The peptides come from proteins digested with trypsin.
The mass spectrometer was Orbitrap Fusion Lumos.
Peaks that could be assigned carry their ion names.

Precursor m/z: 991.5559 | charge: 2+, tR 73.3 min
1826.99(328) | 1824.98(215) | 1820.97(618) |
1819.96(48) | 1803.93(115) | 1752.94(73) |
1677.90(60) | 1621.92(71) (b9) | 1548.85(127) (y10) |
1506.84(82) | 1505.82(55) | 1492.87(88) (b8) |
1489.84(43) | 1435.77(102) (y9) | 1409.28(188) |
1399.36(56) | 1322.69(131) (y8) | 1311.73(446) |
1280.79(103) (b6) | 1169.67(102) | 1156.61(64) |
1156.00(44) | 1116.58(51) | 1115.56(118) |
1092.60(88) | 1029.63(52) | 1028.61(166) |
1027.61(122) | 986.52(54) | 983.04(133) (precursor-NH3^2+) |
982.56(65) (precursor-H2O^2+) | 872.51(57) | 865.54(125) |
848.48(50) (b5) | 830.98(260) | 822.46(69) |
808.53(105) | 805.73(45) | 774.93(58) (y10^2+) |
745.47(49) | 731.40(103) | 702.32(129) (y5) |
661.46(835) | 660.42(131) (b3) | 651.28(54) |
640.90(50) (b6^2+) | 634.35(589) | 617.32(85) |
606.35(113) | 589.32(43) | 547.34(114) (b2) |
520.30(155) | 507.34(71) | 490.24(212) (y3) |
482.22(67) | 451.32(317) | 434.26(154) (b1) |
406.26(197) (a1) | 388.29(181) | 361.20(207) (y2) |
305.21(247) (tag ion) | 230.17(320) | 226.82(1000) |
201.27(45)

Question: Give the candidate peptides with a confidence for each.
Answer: {"(tmtpro)-ELLGMK(tmtpro)PDEWR": 0.99}